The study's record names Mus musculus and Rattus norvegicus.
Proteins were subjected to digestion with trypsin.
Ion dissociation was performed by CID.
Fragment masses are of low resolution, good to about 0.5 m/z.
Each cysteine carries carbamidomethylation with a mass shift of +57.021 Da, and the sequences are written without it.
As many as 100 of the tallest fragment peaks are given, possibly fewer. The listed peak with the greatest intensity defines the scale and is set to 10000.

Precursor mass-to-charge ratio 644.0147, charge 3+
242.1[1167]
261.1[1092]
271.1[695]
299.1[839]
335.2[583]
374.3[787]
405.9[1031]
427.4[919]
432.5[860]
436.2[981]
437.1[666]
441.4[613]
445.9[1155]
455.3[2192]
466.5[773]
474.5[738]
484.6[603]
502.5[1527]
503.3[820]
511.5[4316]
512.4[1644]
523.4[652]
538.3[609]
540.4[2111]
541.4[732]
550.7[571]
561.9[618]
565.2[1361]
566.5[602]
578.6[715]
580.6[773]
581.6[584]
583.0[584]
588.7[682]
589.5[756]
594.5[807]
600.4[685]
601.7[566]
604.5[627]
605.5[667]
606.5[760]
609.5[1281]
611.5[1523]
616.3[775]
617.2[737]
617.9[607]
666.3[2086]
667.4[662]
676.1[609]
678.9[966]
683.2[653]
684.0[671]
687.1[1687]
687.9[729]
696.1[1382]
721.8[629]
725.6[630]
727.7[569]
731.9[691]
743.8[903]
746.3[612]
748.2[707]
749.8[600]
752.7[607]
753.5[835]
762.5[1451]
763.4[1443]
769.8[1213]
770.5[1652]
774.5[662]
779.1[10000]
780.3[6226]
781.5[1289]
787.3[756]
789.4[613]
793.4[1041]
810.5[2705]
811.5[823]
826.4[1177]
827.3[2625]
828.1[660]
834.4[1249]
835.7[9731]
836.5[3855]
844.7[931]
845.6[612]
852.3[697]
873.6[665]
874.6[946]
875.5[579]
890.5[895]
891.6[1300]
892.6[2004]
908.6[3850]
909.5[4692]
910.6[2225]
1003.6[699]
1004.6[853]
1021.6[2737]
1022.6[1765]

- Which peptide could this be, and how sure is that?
  LQNAIVNGVLQNTETTSK
How sure: 99%

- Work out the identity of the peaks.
  y3 335.2; y4 436.2; y5 565.2; y6 666.3; y8 908.6; y9 1021.6; y9++ 511.5; y11++ 589.5; y13++ 696.1; b2 242.1; b4 427.4; b5 540.4; b7 753.5; b8 810.5; y7-H2O 762.5; y15-H2O++ 779.1; b8-NH3 793.4; b5 isotope 541.4; y6 isotope 667.4; b8 isotope 811.5

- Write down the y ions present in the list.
  y3, y4, y5, y6, y8, y9, y11 and y13.

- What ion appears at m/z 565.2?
  Ion y5 is the peak at m/z 565.2: the last 5 residues (ETTSK), charge 1+.